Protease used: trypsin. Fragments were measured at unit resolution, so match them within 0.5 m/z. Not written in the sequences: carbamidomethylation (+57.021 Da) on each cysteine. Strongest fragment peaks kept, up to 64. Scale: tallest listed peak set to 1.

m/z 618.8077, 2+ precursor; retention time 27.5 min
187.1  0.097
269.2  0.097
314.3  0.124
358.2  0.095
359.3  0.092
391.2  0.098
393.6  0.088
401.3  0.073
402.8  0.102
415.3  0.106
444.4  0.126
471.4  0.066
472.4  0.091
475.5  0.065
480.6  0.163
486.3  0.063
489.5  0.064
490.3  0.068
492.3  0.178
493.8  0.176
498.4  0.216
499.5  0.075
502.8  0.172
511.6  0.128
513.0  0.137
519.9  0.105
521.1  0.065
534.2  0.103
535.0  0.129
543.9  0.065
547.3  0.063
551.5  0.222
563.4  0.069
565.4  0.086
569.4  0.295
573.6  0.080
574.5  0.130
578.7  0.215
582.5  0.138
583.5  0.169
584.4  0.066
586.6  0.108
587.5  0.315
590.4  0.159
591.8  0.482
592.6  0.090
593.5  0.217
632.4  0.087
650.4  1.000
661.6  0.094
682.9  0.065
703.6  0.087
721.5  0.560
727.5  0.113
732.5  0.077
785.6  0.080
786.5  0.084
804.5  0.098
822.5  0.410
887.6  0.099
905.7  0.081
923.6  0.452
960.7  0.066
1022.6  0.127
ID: N(+0.98)VVTTAGTTSER 98%
Mass error: +1.2 ppm | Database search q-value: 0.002 | Measured neutral mass: 1235.601 Da
Peak annotations:
ion	m/z
a_2	187.1
b_3	314.3
y_3	391.2
b_4	415.3
y_4	492.3
b_5-H2O	498.4
b_5-H2O M+1	499.5
b_6-H2O	569.4
b_6	587.5
y_5	593.5
y_6-H2O	632.4
y_6	650.4
y_7	721.5
b_8-H2O	727.5
y_8-H2O	804.5
y_8	822.5
y_9	923.6
y_10	1022.6